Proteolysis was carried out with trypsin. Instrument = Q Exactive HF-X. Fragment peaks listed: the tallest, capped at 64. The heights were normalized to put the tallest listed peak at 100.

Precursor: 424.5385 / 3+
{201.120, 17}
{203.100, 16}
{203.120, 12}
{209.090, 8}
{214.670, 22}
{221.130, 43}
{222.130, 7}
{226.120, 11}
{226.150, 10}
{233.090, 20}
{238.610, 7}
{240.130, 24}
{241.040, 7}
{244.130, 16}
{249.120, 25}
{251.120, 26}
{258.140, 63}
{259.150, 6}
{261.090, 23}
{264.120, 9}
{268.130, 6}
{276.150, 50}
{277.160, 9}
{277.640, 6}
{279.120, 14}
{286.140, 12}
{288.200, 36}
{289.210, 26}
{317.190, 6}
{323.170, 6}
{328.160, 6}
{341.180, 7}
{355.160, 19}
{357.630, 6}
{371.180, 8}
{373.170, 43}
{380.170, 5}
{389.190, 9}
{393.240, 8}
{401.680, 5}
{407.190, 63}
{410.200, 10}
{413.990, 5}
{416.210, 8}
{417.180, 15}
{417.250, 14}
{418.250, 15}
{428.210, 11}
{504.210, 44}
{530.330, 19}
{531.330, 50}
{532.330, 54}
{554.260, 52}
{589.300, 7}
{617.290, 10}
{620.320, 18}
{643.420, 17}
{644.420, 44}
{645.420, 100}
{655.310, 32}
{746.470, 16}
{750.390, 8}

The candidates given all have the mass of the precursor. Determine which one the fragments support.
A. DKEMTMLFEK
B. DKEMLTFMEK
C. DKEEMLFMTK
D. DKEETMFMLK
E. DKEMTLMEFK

Choice B, DKEMLTFMEK.

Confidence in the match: 0.99
Identified fragments: b2-H2O 226.120, b2 244.130, y2-H2O 258.140, y2 276.150, y4^2 277.640, y5^2 328.160, b3-H2O 355.160, b3 373.170, y3-H2O 389.190, y3 407.190, b4 504.210, y4 554.260, a5 589.300, b5 617.290, y5 655.310, y6-H2O 750.390